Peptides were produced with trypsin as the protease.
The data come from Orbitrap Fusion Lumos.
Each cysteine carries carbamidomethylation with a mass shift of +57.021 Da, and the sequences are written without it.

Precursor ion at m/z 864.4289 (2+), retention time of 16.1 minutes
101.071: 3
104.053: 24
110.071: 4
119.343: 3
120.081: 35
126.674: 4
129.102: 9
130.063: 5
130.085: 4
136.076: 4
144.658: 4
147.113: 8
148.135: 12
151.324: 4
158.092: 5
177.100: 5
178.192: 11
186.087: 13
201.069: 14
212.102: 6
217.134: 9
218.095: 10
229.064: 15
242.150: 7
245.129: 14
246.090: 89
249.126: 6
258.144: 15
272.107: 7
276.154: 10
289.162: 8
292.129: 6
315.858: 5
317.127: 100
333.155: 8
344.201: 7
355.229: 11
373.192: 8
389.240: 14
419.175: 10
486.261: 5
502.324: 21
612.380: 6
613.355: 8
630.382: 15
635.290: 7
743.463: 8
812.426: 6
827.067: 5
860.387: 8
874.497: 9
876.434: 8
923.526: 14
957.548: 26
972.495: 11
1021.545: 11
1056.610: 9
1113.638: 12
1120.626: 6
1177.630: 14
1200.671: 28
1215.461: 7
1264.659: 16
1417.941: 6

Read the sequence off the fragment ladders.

The precursor is at m/z 864.4289, its charge is 2+, and its neutral mass is 1726.843 Da.

We read the y series from the C-terminus, starting from water plus a proton (19.018):
y1 147.113: +128.095 = K
y2 276.154: +129.041 = E
y3 389.240: +113.086 = L/I
y4 502.324: +113.084 = L/I
y5 630.382: +128.058 = Q
y6 743.463: +113.081 = L/I
y7 874.497: +131.034 = M
y8 1021.545: +147.048 = M(+15.99)
y? 1177.630: +156.085 = a gap, perhaps R, or G + V
y? 1264.659: +87.029 = S
Final y -> MH+: 463.19 = an unresolved gap

The b-ion series, read from the N-terminus, with a start of 1.007 (one proton):
b2 246.090: +245.083 = a gap, perhaps M + N
b3 317.127: +71.037 = A

Across the two ladders, b 317.127 to the complement of y 1264.659: 147.07 = F

Putting the steps together: <gap 245.083>AFS<gap 156.085>M(ox)MLQLLEK. This is not a full sequence. L stands for leucine or isoleucine, which have the same mass.

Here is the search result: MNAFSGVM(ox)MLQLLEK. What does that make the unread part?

245.083 Da is MN, whose residues add up to 245.083.
156.085 Da is GV, whose residues add up to 156.090.
Calculated mass 1726.846 Da; observed 1726.843 Da.

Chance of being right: 0.90
Lower-ranked matches: MNAFSGVMM(ox)LQLLEK	0.05
Fragment assignments for the leading candidate: y1+ at 147.113; y2+ at 276.154; y3+ at 389.240; y4+ at 502.324; y5+ at 630.382; y6+ at 743.463; y7+ at 874.497; y8+ at 1021.545; y10+ at 1177.630; y11+ at 1264.659; b2+ at 246.090; b3+ at 317.127; y1-H2O+ at 129.102; y1-NH3+ at 130.085; y2-H2O+ at 258.144; y5-NH3+ at 613.355; y8-CH4SO+ at 957.548; y9-CH4SO+ at 1056.610; y10-CH4SO+ at 1113.638; y11-CH4SO+ at 1200.671; b2-NH3+ at 229.064; a2+ at 218.095; internal NA-CO at 158.092; internal NA at 186.087; internal LQ at 242.150; internal FSG at 292.129; internal NAF at 333.155; internal MLQ at 373.192; immonium Q at 101.071; immonium M at 104.053; immonium F at 120.081